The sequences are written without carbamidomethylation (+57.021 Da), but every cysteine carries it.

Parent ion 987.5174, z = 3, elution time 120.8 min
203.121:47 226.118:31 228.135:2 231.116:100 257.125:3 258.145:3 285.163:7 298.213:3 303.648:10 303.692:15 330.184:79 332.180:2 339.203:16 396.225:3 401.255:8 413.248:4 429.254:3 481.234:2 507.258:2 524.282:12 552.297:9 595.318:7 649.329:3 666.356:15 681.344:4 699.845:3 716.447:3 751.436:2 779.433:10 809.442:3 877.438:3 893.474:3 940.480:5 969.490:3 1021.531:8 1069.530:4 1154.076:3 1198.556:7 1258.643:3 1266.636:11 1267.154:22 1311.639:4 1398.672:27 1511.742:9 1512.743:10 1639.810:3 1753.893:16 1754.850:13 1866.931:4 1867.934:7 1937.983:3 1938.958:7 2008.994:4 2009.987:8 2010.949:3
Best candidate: MVVVPQLGQAAINQISLEEMKEYLEK
Confidence in the match: 99%
Other possibilities: none close
Elemental formula: C131H218N32O41S2; Bond coverage: 18 of 25; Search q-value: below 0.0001; Precursor neutral mass: 2959.530 Da; Order not shown by the fragments: M1-V2, P5-Q6, L7-Q9, Y23-K26
Peaks accounted for: 203.121 [a2+], 226.118 [internal PQ], 228.135 [internal IN], 231.116 [b2+], 257.125 [internal GQA], 258.145 [y2-H2O+], 298.213 [internal VVV], 330.184 [b3+], 339.203 [internal PQL], 396.225 [y6-H2O++], 401.255 [a4+], 429.254 [b4+], 524.282 [internal PQLGQ], 552.297 [y4+], 595.318 [internal PQLGQA], 681.344 [y5+], 699.845 [y11++], 809.442 [y6+], 877.438 [y14++], 940.480 [y7+], 969.490 [y16++], 1069.530 [y8+], 1154.076 [y20++], 1198.556 [y9+], 1266.636 [y22++], 1311.639 [y10+], 1398.672 [y11+], 1511.742 [y12+], 1512.743 [y12+ isotope], 1639.810 [y13+], 1753.893 [y14+], 1866.931 [y15+], 1867.934 [y15+ isotope], 1937.983 [y16+], 2008.994 [y17+], 2009.987 [y17+ isotope]

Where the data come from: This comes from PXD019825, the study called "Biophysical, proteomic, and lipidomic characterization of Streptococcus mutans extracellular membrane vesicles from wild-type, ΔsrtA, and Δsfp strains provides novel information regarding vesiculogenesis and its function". The sample material stems from Streptococcus mutans serotype C. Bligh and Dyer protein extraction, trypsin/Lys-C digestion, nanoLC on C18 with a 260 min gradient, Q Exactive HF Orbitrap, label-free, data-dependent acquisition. Digestion enzyme: trypsin. Source instrument: Q Exactive HF.